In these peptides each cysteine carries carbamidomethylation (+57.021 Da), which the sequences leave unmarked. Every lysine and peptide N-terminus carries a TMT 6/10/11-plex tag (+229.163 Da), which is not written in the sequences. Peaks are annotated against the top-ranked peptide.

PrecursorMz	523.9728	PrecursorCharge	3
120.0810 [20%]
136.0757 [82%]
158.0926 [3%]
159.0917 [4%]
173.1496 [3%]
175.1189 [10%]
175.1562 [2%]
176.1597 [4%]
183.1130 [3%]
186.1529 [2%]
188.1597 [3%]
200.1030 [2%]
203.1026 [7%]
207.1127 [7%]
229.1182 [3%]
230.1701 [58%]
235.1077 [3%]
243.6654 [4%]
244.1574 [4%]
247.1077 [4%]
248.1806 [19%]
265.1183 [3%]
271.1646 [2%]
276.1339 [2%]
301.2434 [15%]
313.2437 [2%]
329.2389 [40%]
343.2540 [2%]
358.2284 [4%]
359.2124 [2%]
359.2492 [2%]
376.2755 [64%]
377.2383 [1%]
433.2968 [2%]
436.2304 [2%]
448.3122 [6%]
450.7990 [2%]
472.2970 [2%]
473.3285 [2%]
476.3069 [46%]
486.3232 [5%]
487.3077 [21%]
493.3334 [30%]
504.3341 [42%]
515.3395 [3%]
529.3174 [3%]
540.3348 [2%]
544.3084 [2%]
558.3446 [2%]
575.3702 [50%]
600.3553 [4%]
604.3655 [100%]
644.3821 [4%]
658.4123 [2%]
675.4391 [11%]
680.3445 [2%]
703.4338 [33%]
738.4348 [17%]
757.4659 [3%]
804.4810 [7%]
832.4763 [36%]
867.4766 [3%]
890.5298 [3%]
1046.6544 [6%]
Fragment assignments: 120.0810 is imm. F, 136.0757 is imm. Y, 200.1030 is int. AQ, 207.1127 is int. YA-CO, 229.1182 is int. VE, 230.1701 is intact tag, 235.1077 is int. YA, 244.1574 is y_2-NH3 2+, 276.1339 is int. FQ, 301.2434 is a_1, 329.2389 is b_1, 359.2492 is y_1-NH3, 376.2755 is y_1, 448.3122 is a_2, 476.3069 is b_2, 486.3232 is y_2-H2O, 487.3077 is y_2-NH3, 504.3341 is y_2, 558.3446 is y_3-NH3, 575.3702 is y_3, 604.3655 is b_3, 675.4391 is a_4, 703.4338 is b_4, 738.4348 is y_4, 804.4810 is a_5, 832.4763 is b_5, 867.4766 is y_5
Peptide matches:
  VFQVEYAQK - 0.99
Modifications: only the fixed ones
Formula: C68[13C]8H118N14[15N]2O19
Theoretical neutral mass: 1568.8968 Da
Backbone bonds with an ion: 8 of 8
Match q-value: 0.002
Measured neutral mass: 1568.897 Da

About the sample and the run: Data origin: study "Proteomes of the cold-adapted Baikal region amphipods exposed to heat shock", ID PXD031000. Conditions of this sample: organism: Eulimnogammarus verrucosus; material: whole body; mixed conditions: heat shock (24.6 °C, 24 h), control 6 °C before and after exposition, pooled reference. Protein digestion was performed with trypsin. MS/MS acquired on Q Exactive. Multiply charged fragments may be listed at their singly charged m/z, since the data were charge-deconvoluted.